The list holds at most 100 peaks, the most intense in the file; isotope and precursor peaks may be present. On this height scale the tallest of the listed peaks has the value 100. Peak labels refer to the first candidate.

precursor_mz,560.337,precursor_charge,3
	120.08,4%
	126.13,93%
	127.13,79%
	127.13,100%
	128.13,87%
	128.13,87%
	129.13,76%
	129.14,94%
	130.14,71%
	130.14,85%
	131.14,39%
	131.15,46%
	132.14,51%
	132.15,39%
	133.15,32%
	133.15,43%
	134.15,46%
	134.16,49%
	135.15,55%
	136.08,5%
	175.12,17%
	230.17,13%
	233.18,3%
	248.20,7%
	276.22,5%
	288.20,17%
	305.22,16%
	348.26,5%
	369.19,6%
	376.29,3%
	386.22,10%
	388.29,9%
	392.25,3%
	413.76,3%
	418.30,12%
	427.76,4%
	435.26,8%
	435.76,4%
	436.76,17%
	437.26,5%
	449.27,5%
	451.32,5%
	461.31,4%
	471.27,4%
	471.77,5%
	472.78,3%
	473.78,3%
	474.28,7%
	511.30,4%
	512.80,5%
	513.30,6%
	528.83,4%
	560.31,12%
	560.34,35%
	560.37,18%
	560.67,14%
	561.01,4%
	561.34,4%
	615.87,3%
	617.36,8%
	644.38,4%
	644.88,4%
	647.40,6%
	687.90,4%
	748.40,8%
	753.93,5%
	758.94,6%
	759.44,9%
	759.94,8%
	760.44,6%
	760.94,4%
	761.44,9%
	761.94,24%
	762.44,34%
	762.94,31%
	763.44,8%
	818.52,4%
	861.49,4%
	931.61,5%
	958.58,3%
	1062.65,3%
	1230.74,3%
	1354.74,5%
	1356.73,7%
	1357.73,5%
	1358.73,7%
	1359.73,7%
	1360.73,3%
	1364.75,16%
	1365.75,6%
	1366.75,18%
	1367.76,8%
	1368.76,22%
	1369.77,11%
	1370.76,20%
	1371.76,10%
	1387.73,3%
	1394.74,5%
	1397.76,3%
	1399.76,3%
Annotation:
175.12: y1+ +R
386.22: y3+ +PN
818.52: y4+ +K(+304.21)
931.61: y5+ +L
1062.65: y6+ +M
1230.74: y8+ +PA
615.87: y8++
644.38: y9++ +G
392.25: b1+ +(+304.21)-S
449.27: b2+ +G
617.36: b4+ +PA
748.40: b5+ +M
861.49: b6+ +L
647.40: b7++ +K(+304.21)
369.19: y3-NH3+
560.34: prec+++
305.22: intact tag
126.13: tag reporter
127.13: tag reporter
127.13: tag reporter
128.13: tag reporter
128.13: tag reporter
129.13: tag reporter
129.14: tag reporter
130.14: tag reporter
130.14: tag reporter
131.14: tag reporter
131.15: tag reporter
132.14: tag reporter
132.15: tag reporter
133.15: tag reporter
133.15: tag reporter
134.15: tag reporter
134.16: tag reporter
135.15: tag reporter
560.67: prec+++ isotope
561.01: prec+++ 2nd isotope
561.34: prec+++ 3rd isotope
644.88: y9++ isotope
Proposed peptide: (+304.21)-SGPAMLK(+304.21)PNR [confident]
Molecular formula: C61[13C]14H129N17[15N]4O19S | Calculated mass: 1677.9845 Da | Intensity explained: 72% | Bond coverage: 7 of 9 | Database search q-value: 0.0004 | Source protein: cGMP-inhibited 3',5'-cyclic phosphodiesterase 3A (Pde3a, Q9Z0X4) | Protein positions: 605-614 | Protein's organism: Mus musculus

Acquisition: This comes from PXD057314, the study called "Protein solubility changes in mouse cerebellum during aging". The specimen is from Mus musculus. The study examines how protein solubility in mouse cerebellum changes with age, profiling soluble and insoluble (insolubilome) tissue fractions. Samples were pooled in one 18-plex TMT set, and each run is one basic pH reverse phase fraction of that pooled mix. Tissue fractions separated on short gels, in-gel trypsin digestion, TMT 18-plex labelling, pooling, basic pH RP offline fractionation, then nano C18 RP LC-MS/MS (90 min) on Orbitrap Exploris 480 in data-dependent HCD mode. Sample details: run type: fraction series; material: cerebellum; fraction: 20. The protease used was trypsin. These are HCD spectra acquired on Orbitrap Exploris 480.